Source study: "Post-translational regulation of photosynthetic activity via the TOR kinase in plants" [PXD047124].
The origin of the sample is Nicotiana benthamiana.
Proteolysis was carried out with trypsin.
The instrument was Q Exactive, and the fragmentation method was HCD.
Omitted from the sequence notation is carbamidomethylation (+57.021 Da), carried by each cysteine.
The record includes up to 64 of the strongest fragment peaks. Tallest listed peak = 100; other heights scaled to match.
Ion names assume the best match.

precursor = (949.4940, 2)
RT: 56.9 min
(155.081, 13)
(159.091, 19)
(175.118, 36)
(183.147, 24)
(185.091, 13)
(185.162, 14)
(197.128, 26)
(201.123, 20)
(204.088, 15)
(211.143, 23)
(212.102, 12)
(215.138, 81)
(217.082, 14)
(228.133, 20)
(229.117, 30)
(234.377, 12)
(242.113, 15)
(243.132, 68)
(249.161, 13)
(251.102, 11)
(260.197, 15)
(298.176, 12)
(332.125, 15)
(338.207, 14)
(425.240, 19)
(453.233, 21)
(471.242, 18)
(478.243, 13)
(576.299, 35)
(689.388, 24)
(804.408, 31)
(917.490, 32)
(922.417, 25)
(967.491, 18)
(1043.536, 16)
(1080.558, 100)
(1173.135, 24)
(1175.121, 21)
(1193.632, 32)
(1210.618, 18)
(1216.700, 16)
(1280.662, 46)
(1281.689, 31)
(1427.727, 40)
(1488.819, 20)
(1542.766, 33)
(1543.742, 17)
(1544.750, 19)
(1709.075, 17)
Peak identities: 576.30 y5, 689.39 y6 +I, 804.41 y7 +D, 917.49 y8 +L, 1080.56 y9 +Y, 1193.63 y10 +I, 1280.66 y11 +S, 1427.73 y12 +F, 1542.77 y13 +D, 243.13 b2 +EL, 471.24 b4 +LD, 338.21 b3-H2O, 453.23 b4-H2O, 215.14 a2, 201.12 SI internal, 229.12 LD internal
Proposed peptide: ELLDFSIYLDISNEVK [confident]
Modified residues: none; Mass error: +0.7 ppm; Bonds covered: 10 of 15; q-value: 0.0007